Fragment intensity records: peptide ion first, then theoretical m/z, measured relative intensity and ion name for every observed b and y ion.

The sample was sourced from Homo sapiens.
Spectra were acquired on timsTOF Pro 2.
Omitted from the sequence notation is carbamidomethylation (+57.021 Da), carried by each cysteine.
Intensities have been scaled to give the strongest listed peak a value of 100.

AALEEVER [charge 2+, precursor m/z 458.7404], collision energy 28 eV
175.119(13.9) = y1
256.166(3.5) = b3
304.162(3.8) = y2
403.230(8.4) = y3
514.251(22.3) = b5
532.273(81.5) = y4
613.319(8.7) = b6
661.315(100.0) = y5
774.399(38.0) = y6
845.436(3.8) = y7

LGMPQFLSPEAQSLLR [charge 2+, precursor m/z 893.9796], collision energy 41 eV
288.203(70.8) = y2
302.153(16.9) = b3
399.206(35.4) = b4
401.287(75.4) = y3
488.319(16.9) = y4
527.265(15.4) = b5
616.378(58.4) = y5
674.333(46.1) = b6
687.415(32.3) = y6
787.417(100.0) = b7
874.449(33.8) = b8
913.510(35.4) = y8
971.502(33.8) = b9
1000.542(75.4) = y9
1113.626(56.9) = y10
1260.695(35.4) = y11
1299.640(15.4) = b12
1388.753(41.5) = y12
1485.806(15.4) = y13

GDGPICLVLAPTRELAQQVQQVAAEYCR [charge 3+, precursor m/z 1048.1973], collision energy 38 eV
440.214(39.4) = b5
498.213(24.6) = y3
627.255(59.0) = y4
698.293(19.7) = y5
713.329(34.4) = b7
769.330(16.4) = y6
812.397(60.6) = b8
832.445(45.9) = b16++
960.504(86.9) = b18++
996.457(85.3) = y8
996.518(65.6) = b10
1010.038(19.7) = b19++
1074.037(100.0) = y18++
1109.555(21.3) = y19++
1124.515(67.2) = y9
1138.097(62.3) = b21++
1166.097(83.6) = y20++
1187.631(82.0) = b22++
1352.189(62.3) = y23++
1404.721(16.4) = b26++
1484.736(18.0) = b27++

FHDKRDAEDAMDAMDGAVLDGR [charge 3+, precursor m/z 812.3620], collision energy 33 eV
232.140(21.3) = y2
285.135(41.0) = b2
347.167(60.6) = y3
400.162(32.8) = b3
460.251(76.2) = y4
467.227(41.0) = y9++
500.236(70.5) = b8++
502.745(36.1) = y10++
528.257(21.3) = b4
557.749(60.6) = b9++
559.320(8.2) = y5
593.268(36.9) = b10++
630.357(39.4) = y6
658.788(100.0) = b11++
687.378(47.5) = y7
716.302(56.5) = b12++
751.820(21.3) = b13++
799.385(22.1) = b6
802.405(51.7) = y8
817.340(91.0) = b14++
818.851(19.7) = y16++
870.422(18.8) = b7
874.854(29.5) = b15++
876.364(18.0) = y17++
933.446(51.7) = y9
938.883(42.6) = b17++
954.415(45.1) = y18++
988.417(43.4) = b18++
999.464(17.2) = b8
1004.483(47.5) = y10
1018.462(50.8) = y19++
1044.959(37.7) = b19++
1075.976(36.1) = y20++
1102.473(36.9) = b20++
1114.491(49.2) = b9
1119.510(17.2) = y11
1185.528(28.7) = b10
1250.550(9.0) = y12
1316.569(9.0) = b11
1321.588(41.8) = y13
1431.596(20.5) = b12
1436.615(44.3) = y14
1502.633(19.7) = b13

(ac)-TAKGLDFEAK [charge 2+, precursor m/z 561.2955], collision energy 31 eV
215.103(72.0) = b2
347.193(100.0) = y3
494.261(81.3) = y4
609.288(85.4) = y5
722.372(86.7) = y6

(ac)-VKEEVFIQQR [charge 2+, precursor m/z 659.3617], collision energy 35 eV
303.178(37.2) = y2
431.236(35.1) = y3
544.320(47.9) = y4
627.335(70.2) = b5
691.389(62.7) = y5
790.457(33.0) = y6
919.500(100.0) = y7
1048.542(57.5) = y8
1176.637(58.5) = y9

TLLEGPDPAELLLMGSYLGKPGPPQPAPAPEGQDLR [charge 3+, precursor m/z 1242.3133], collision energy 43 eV
457.266(76.5) = b4
514.287(19.6) = b5
588.310(100.0) = y5
726.367(19.6) = b7
813.915(47.1) = y16++
814.405(78.4) = y7
906.474(19.6) = y18++
1044.547(94.1) = y20++
1136.583(19.6) = b11
1249.667(19.6) = b12
1295.178(19.6) = y25++
1500.287(19.6) = y29++
1637.845(19.6) = b16

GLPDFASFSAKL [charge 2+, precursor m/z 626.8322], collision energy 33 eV
260.197(75.8) = y2
331.234(84.9) = y3
418.266(97.0) = y4
565.334(54.5) = y5
601.298(59.1) = b6
652.366(100.0) = y6
723.404(36.4) = y7
870.472(80.3) = y8
985.499(15.1) = y9
1082.552(33.3) = y10

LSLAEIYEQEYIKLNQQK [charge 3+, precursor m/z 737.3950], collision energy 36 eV
385.245(41.0) = b4
403.230(50.6) = y3
514.287(25.3) = b5
517.273(12.0) = y4
582.325(100.0) = y9++
630.357(56.6) = y5
710.875(47.0) = y11++
758.452(13.3) = y6
792.407(12.0) = y12++
848.949(27.7) = y13++
871.536(12.0) = y7
904.477(13.3) = b15++
913.470(27.7) = y14++
948.989(36.1) = y15++
1005.531(54.2) = y16++
1034.599(37.4) = y8
1049.047(60.3) = y17++

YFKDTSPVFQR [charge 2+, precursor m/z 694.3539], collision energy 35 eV
303.178(32.4) = y2
311.139(58.1) = b2
450.246(100.0) = y3
554.261(13.5) = b4
646.367(16.2) = y5
733.399(59.5) = y6
742.341(17.6) = b6
834.447(50.0) = y7
949.474(71.6) = y8
1077.569(50.0) = y9
1085.530(13.5) = b9